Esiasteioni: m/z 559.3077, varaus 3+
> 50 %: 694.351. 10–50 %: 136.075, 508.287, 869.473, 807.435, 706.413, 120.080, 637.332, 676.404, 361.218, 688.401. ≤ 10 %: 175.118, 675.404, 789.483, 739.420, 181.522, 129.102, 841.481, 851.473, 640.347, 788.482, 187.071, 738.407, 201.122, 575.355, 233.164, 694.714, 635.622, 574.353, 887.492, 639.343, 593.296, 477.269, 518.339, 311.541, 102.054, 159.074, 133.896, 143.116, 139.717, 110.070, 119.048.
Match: KLLYSTYLGEFSVR
Certainty: 0.99
Runners-up: none
PTMs: none
Chemical formula: C79H122N18O22
Mass error: +1.9 ppm
Intensity explained: 77%
Cleavages seen: 8 of 13
Order not fixed by the main ion series: K1-Y4, S5-T6, S12-V13
Peak assignments:
694.351,y6
136.075,immonium Y
508.287,y4
869.473,b7
807.435,y7
706.413,b6
120.080,immonium F
637.332,y5
361.218,y3
688.401,b6-H2O
175.118,y1
841.481,a7
851.473,b7-H2O
187.071,internal GE
477.269,internal LLYS
518.339,b4
102.054,immonium E
159.074,internal GE-CO

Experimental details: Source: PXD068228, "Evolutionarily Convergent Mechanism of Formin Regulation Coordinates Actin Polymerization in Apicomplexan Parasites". Origin (species): Toxoplasma gondii ME49. Recorded for this sample: strain: ME49; extract: in-gel tryptic digest. Peptides were produced with trypsin as the protease. The instrument in this experiment was Orbitrap Eclipse.